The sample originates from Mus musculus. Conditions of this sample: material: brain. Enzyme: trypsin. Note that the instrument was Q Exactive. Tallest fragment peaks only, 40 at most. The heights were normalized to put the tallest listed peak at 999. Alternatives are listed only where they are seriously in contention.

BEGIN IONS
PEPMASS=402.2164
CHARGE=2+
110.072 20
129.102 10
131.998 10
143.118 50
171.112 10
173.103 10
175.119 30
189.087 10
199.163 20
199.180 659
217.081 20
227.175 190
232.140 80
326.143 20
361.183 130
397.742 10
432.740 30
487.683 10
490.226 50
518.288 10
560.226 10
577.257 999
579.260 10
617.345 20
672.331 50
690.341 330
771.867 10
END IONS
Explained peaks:
mz,ion
175.119,y1 +R
232.140,y2 +G
361.183,y3 +E
490.226,y4 +E
577.257,y5 +S
690.341,y6 +L
227.175,b2 +IL
560.226,y5-NH3
672.331,y6-H2O
199.180,a2
189.087,internal SE-CO
217.081,internal SE
Sequence: ILSEEGR (confident, 99%)
PTMs: none
Mass error: -0.3 ppm
Share of listed intensity explained: 91%
From protein: Voltage-gated potassium channel subunit beta-2 (Kcnab2, P62482)
Position in protein: 277-283
Order not shown by the fragments: none